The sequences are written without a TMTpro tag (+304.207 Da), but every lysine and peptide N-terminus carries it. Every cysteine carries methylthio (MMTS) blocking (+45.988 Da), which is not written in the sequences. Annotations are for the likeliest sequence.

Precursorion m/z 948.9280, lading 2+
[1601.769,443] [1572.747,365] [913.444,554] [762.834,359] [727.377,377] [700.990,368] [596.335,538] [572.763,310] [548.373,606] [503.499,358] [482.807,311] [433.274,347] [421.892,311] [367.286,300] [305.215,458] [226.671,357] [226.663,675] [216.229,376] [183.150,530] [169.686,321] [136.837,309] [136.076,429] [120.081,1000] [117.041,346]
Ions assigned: 433.274 [b(1)]; 596.335 [b(2)]; 727.377 [b(3)]; 913.444 [b(5)]; 120.081 [imm F]; 136.076 [imm Y]; 305.215 [tag ion]
Candidate: QYMEGFNDELEAF
Confidence: low
Measured neutral mass: 1895.841 Da

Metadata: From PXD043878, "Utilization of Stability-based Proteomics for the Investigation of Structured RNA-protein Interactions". Taxonomy: Homo sapiens. Conditions of this sample: strain: LNCaP; material: nuclear lysate. Cleavage enzyme: trypsin. Instrument and fragmentation method: Orbitrap Exploris 480, HCD.